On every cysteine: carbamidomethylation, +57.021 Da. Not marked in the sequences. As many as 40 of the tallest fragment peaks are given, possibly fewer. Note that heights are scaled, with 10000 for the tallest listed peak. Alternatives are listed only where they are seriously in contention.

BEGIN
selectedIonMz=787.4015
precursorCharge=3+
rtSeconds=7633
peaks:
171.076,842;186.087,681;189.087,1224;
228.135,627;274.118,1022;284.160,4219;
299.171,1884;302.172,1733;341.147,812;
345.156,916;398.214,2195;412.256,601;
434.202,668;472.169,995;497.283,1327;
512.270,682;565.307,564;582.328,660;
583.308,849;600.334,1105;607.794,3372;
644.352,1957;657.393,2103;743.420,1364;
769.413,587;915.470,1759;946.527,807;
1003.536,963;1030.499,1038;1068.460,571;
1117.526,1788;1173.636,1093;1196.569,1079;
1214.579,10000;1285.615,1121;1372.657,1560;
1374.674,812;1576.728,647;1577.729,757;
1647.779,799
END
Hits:
1. STLLNAIAGFSAPSDGDVFVGGHK	0.99
Modified residues: none; Chemical formula: C105H162N28O34; Error: +0.8 ppm; Explained intensity: 81%; Backbone bonds with an ion: 15 of 23; Measured neutral mass: 2359.183 Da
Peak assignments: 171.08 (b2-H2O) | 186.09 (internal NA) | 189.09 (b2) | 228.14 (internal LN) | 284.16 (b3-H2O) | 299.17 (internal LNA) | 302.17 (b3) | 398.21 (y4) | 412.26 (internal LLNA) | 472.17 (internal PSDGD) | 497.28 (y5) | 512.27 (b5-NH3) | 582.33 (b6-H2O) | 583.31 (b6-NH3) | 600.33 (b6) | 607.79 (y12^2) | 644.35 (y6) | 743.42 (y7) | 915.47 (y9) | 1030.50 (y10) | 1117.53 (y11) | 1196.57 (y12-H2O) | 1214.58 (y12) | 1285.62 (y13) | 1372.66 (y14) | 1576.73 (y16) | 1577.73 (y16+i) | 1647.78 (y17)

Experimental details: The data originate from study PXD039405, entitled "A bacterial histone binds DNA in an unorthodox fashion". Sample conditions: organism: Bdellovibrio bacteriovorus; material: cells; extract: whole cell extract; method: Q Exactive, HCD, 120 min gradient. Enzyme used for proteolysis: trypsin. Fragmentation by HCD.